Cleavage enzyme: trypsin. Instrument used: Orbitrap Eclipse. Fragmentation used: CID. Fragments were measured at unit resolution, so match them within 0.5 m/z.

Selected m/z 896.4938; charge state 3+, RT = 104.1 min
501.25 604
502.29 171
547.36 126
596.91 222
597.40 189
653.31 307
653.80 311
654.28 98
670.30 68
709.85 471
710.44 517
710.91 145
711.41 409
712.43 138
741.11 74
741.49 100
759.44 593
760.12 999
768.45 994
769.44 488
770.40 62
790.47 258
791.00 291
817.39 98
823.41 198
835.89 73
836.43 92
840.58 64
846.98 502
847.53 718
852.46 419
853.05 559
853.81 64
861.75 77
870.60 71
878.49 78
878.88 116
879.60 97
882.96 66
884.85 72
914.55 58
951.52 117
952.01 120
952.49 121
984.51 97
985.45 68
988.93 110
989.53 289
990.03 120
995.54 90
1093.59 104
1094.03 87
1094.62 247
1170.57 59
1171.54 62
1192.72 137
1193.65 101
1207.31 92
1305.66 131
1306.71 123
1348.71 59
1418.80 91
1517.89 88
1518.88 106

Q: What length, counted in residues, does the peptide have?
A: It has 23 residues.

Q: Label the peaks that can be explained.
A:
y4 501.25
y6 711.41
y7 768.45
y9 984.51
y11 1170.57
y16^2 847.53
y17^2 882.96
y19^2 990.03
b8 1093.59
b8^2 547.36
b9 1192.72
b9^2 596.91
b10 1305.66
b11 1418.80
b11^2 709.85
b12 1517.89
b12^2 759.44
b13^2 817.39
b14^2 852.46
b17^2 988.93
b19^2 1094.03
b5-H2O 790.47
b16-H2O^2 951.52
y4 M+1 502.29
y6 M+1 712.43
y7 M+1 769.44
y9 M+1 985.45
b9 M+1 1193.65
b10 M+1 1306.71

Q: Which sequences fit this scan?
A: (tmtpro)-GLSM(ox)VDAVVLLVDASEGPLPQTR
ID confidence: very strong